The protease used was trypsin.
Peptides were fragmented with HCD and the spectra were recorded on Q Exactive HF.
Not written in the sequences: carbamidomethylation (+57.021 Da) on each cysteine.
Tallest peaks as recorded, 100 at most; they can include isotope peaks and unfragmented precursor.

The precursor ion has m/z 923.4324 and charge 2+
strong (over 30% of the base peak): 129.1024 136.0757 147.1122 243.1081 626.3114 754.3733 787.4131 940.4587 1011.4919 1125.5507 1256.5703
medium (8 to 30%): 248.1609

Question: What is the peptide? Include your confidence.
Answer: YAQNLMNAWQNTYTK
Certainty: 99%

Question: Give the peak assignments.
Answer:
129.1024: y1-18
136.0757: immonium Y
147.1122: y1
243.1081: int(QN)
248.1609: y2
626.3114: y5
754.3733: y6
940.4587: y7
1011.4919: y8
1125.5507: y9
1256.5703: y10

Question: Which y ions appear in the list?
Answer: y1, y2, y5, y6, y7, y8, y9 and y10.

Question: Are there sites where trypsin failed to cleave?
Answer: No, none.